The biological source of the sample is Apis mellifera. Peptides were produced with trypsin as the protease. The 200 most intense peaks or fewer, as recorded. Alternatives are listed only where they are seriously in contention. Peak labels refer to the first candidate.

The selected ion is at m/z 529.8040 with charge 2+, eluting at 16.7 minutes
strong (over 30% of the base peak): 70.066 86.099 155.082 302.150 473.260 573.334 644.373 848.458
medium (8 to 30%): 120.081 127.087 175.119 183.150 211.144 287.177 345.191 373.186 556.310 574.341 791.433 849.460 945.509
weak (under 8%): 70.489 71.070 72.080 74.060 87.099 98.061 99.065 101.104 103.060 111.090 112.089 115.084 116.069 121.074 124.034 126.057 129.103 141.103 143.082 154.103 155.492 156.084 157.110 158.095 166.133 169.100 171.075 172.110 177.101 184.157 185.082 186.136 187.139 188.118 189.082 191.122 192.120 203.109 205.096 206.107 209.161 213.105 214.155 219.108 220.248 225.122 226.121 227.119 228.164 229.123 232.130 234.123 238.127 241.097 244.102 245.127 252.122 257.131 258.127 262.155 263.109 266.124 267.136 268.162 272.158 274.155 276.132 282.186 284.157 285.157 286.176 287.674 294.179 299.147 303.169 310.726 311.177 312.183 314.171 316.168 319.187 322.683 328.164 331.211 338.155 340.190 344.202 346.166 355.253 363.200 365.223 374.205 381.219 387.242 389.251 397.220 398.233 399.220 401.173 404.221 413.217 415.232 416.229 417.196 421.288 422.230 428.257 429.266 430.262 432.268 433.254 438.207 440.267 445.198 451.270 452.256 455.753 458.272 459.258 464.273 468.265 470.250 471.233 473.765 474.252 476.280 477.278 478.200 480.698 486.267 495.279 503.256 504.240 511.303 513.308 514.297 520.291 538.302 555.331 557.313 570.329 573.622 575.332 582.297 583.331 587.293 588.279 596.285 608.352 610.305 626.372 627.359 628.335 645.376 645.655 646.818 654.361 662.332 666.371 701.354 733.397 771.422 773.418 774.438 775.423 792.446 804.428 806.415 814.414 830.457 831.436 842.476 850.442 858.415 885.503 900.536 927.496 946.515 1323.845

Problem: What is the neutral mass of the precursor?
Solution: Result 1057.593 Da; calc: (m/z − 1.00728) × 2.

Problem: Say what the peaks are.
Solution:
175.119	y1
262.155	y2
363.200	y3
476.280	y4
573.334	y5
287.177	y5²⁺
644.373	y6
322.683	y6²⁺
791.433	y7
848.458	y8
945.509	y9
473.260	y9²⁺
211.144	b2
268.162	b3
415.232	b4
486.267	b5
583.331	b6
157.110	y1-H2O
158.095	y1-NH3
245.127	y2-NH3
345.191	y3-H2O
346.166	y3-NH3
458.272	y4-H2O
459.258	y4-NH3
555.331	y5-H2O
556.310	y5-NH3
626.372	y6-H2O
627.359	y6-NH3
314.171	y6-NH3²⁺
773.418	y7-H2O
830.457	y8-H2O
831.436	y8-NH3
416.229	y8-NH3²⁺
927.496	y9-H2O
397.220	b4-H2O
468.265	b5-H2O
183.150	a2
387.242	a4
127.087	int PG-CO
141.103	int AP-CO
155.082	int PG
169.100	int AP
171.075	int TS-H2O
177.101	int GF-CO
189.082	int TS
205.096	int GF
219.108	int FA
276.132	int GFA
282.186	int APL
302.150	int PGF
316.168	int FAP
373.186	int PGFA
399.220	int PLTS
70.066	imm(P)
74.060	imm(T)
86.099	imm(L/I)
112.089	imm(R-NH3)
120.081	imm(F)
71.070	imm(P) iso1
156.084	int PG iso1
184.157	a2 iso1
287.674	y5²⁺ iso1
473.765	y9²⁺ iso1
477.278	y4 iso1
557.313	y5-NH3 iso1
574.341	y5 iso1
645.376	y6 iso1
792.446	y7 iso1
849.460	y8 iso1
946.515	y9 iso1

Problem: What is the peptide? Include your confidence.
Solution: IPGFAPLTSR (very strong)